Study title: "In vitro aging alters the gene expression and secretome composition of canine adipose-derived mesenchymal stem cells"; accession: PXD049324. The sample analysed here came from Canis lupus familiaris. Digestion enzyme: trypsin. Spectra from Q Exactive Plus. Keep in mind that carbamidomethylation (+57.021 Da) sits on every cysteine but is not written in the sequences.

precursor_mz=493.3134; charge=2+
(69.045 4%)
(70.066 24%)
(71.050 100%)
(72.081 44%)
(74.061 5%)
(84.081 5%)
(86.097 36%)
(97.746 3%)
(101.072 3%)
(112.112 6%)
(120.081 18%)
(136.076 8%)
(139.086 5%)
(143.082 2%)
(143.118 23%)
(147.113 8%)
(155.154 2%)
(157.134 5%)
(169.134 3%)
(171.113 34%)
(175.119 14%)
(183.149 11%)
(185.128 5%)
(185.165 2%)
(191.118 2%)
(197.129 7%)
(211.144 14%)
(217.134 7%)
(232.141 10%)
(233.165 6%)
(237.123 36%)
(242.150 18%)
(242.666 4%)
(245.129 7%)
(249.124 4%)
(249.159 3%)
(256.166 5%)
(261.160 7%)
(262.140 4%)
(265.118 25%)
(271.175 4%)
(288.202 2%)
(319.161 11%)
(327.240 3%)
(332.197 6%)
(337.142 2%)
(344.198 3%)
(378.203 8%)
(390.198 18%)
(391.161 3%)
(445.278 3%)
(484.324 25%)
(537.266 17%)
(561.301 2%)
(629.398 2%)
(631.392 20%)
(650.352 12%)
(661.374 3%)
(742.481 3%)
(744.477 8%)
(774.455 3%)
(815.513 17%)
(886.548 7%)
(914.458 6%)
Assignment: VAALFPVLR, probability 99%
Calculated mass: 984.6120 Da | Mass error: +0.2 ppm | Bond coverage: 7 of 8 | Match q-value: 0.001 | Source protein: Sequestosome-1 (SQSTM1, A0A8C0QJ48) | Location: 53-61 | Neutral mass: 984.612 Da | Stretches of unproven order: P6-V7
Annotation:
70.066	immonium P
72.081	immonium V
86.097	immonium L/I
120.081	immonium F
143.082	int AA
143.118	a2+
157.134	int AL-CO
169.134	int PV-CO
171.113	b2+
175.119	y1+
185.128	int AL
197.129	int PV
217.134	int FP-CO
233.165	int LF-CO
242.150	b3+
242.666	y4++
245.129	int FP
256.166	int AAL
261.160	int LF
271.175	y2-NH3+
288.202	y2+
332.197	int ALF
344.198	int FPV
484.324	y4+
631.392	y5+
744.477	y6+
815.513	y7+
886.548	y8+